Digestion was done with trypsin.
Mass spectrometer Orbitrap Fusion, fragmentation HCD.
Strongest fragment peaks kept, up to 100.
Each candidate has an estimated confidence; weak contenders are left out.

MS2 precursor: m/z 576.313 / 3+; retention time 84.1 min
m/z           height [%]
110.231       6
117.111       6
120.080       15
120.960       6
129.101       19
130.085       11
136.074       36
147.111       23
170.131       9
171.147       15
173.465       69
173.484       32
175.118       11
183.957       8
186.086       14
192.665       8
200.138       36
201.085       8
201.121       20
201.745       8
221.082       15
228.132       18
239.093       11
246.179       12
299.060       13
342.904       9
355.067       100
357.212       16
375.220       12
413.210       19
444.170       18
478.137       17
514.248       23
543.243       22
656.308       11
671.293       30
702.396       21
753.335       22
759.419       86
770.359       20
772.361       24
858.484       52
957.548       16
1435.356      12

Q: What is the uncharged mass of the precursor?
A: The calculation (m/z − 1.00728) × 3 returns 1725.917 Da.

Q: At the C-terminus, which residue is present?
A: That is lysine (K).

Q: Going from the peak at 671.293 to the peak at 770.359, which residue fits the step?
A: Gap 99.066: valine (V), residue mass 99.068.

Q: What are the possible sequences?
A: NINAEEVVVGDLVEVK
Estimated confidence: 99%

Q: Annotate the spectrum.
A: {"147.111": "y1", "246.179": "y2", "375.220": "y3", "702.396": "y6", "759.419": "y7", "858.484": "y8", "957.548": "y9", "228.132": "b2", "413.210": "b4", "671.293": "b6", "770.359": "b7", "129.101": "y1-18", "130.085": "y1-17", "357.212": "y3-18", "753.335": "b7-17", "200.138": "a2", "186.086": "internal NA", "201.085": "internal AE", "444.170": "internal NAEE"}

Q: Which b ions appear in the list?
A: b2, b4, b6 and b7.

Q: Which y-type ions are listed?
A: y1, y2, y3, y6, y7, y8 and y9.

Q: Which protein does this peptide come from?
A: Sodium/potassium-transporting ATPase subunit alpha-1 (H4Q32_005616, A0ABQ8N170), residues 1333 to 1348; it is shared, with other genes numbering 1.

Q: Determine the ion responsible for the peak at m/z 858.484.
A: You are looking at y8 at m/z 858.484, which corresponds to the last 8 residues (VGDLVEVK), charge 1+.